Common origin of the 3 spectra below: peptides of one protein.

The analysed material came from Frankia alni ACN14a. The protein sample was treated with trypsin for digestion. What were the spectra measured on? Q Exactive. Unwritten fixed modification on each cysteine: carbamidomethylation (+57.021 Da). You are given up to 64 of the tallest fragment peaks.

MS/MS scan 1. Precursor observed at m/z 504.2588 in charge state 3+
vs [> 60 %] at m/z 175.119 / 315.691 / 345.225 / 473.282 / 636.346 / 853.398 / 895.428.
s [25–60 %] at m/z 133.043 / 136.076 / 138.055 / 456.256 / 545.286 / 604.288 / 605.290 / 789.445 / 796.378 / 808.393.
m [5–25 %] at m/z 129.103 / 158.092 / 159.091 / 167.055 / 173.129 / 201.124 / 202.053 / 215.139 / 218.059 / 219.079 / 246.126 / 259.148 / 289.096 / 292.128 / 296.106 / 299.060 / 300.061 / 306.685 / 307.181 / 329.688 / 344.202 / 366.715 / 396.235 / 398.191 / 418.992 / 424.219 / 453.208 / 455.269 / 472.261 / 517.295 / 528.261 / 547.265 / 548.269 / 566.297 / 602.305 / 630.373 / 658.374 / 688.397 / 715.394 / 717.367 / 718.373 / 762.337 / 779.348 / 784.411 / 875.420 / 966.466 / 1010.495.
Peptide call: RKMEIGCYQGLR 99%
What each peak is: y5 = 636.346, y7 = 853.398, y4 = 473.282, y3 = 345.225, y1 = 175.119, b4 = 545.286, immonium Y = 136.076, immonium C(cam) = 133.043, y6 = 796.378, y4-17 = 456.256, b6 = 715.394, a4 = 517.295, int. GC = 218.059, b5 = 658.374, y9(2+) = 548.269, b5(2+) = 329.688, y1-17 = 158.092, a5 = 630.373, b7 = 875.420, y4-18 = 455.269, b4-17 = 528.261, int. YQ = 292.128, y6-17 = 779.348

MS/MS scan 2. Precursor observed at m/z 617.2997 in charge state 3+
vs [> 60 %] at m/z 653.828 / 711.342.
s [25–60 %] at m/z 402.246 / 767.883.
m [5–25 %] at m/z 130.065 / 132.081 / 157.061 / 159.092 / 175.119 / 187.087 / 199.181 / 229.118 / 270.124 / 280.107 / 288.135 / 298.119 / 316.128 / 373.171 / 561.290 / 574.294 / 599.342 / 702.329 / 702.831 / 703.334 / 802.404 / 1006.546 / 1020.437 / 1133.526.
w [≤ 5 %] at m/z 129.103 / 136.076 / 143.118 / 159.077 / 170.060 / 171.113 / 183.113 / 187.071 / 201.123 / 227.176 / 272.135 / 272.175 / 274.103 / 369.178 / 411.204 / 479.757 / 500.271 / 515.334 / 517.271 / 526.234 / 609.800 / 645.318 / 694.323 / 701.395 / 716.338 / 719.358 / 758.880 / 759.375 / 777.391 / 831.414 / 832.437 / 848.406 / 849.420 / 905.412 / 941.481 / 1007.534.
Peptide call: EWIDANYRVEGDLNR 99%
What each peak is: y12(2+) = 711.342, y11(2+) = 653.828, y13(2+) = 767.883, y3 = 402.246, a2 = 288.135, b2-18 = 298.119, y1 = 175.119, y6 = 703.334, y5 = 574.294, y12-17(2+) = 702.831, y9(2+) = 561.290, int. ID = 229.118, y7 = 802.404, b2 = 316.128, y12-18(2+) = 702.329, immonium W = 159.092, int. ID-28 = 201.123, immonium Y = 136.076, y8(2+) = 479.757, y13-17(2+) = 759.375, y13-18(2+) = 758.880, int. DA-28 = 159.077, b3-18 = 411.204, y11-17(2+) = 645.318, y10-17(2+) = 609.800, y2-17 = 272.135, int. DA = 187.071, y8-17 = 941.481, b4-18 = 526.234, y4 = 517.271

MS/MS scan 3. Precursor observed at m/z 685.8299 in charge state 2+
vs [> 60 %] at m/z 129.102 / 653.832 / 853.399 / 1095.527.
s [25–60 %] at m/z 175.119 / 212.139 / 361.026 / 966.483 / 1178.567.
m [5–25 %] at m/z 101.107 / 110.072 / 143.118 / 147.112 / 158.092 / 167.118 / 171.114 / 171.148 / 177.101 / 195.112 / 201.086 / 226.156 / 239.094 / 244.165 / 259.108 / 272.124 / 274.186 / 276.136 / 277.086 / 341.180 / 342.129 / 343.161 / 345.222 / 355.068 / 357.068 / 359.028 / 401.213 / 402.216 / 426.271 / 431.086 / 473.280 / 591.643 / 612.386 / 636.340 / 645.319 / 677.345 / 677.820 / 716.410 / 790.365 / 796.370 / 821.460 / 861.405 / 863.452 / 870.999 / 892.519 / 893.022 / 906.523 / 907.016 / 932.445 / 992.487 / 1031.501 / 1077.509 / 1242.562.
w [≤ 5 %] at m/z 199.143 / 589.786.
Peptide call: KM(+15.99)EIGCYQGLR 99%
What each peak is: prec-64(2+) = 653.832, y7 = 853.399, y9 = 1095.527, y1 = 175.119, y10-64 = 1178.567, y8 = 966.483, b2-64 = 212.139, y10 = 1242.562, y6 = 796.370, b2 = 276.136, y5 = 636.340, y3 = 345.222, b3-64 = 341.180, a1 = 101.107, y9-18 = 1077.509, y1-17 = 158.092, y4 = 473.280, b2-17 = 259.108

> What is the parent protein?
Small ribosomal subunit protein uS13 (rpsM, Q0RRP6).

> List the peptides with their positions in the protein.
EWIDANYRVEGDLNR (58-72), RKMEIGCYQGLR (80-91), KMEIGCYQGLR (81-91).

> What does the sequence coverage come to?
The sequence coverage is 27 of 126 residues, equal to 21%.